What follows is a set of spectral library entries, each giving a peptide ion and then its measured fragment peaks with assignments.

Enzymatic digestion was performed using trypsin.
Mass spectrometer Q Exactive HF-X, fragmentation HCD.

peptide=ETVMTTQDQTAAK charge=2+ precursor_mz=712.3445
104.055 [5.9] [immonium M]; 129.104 [8.6] [y1-H2O]; 130.088 [4.2] [y1-NH3]; 136.077 [17.1]; 143.120 [9.1];
147.115 [14.0] [y1]; 173.131 [4.6]; 185.095 [5.9]; 195.079 [4.5]; 201.126 [5.4] [y2-NH3];
203.106 [5.5] [a2]; 203.122 [4.8]; 213.090 [26.9] [b2-H2O]; 218.153 [5.8] [y2]; 221.095 [44.3];
228.138 [5.9]; 230.117 [6.6]; 231.099 [12.4] [b2]; 233.099 [4.6]; 247.110 [4.8];
248.164 [14.7]; 266.153 [4.7]; 289.190 [4.7] [y3]; 292.133 [100.0]; 294.148 [9.4];
300.937 [4.3]; 311.176 [5.1]; 312.159 [30.3] [b3-H2O]; 319.202 [13.4]; 329.186 [4.4];
330.170 [16.7] [b3]; 363.207 [35.1]; 367.203 [5.5]; 375.172 [5.7]; 390.239 [17.1] [y4];
391.202 [12.0]; 393.182 [5.0]; 474.242 [5.5]; 491.288 [15.4]; 508.758 [5.3];
517.276 [9.0]; 518.300 [5.5] [y5]; 538.763 [5.7] [y10-H2O++]; 544.249 [5.5] [b5-H2O]; 558.299 [4.0];
562.329 [13.8]; 627.288 [4.2]; 633.331 [9.7] [y6]; 690.385 [10.3]; 694.846 [4.6];
703.362 [6.5]; 761.388 [11.9] [y7]; 804.431 [34.2]; 862.436 [27.9] [y8]; 915.464 [11.1];
932.491 [27.5]; 963.486 [48.4] [y9]; 1015.524 [5.0]; 1016.512 [6.4]; 1033.540 [94.3];
1094.530 [30.8] [y10]; 1132.607 [13.8]; 1193.601 [7.4] [y11]; 1260.671 [5.1]
Confidence: high, 90%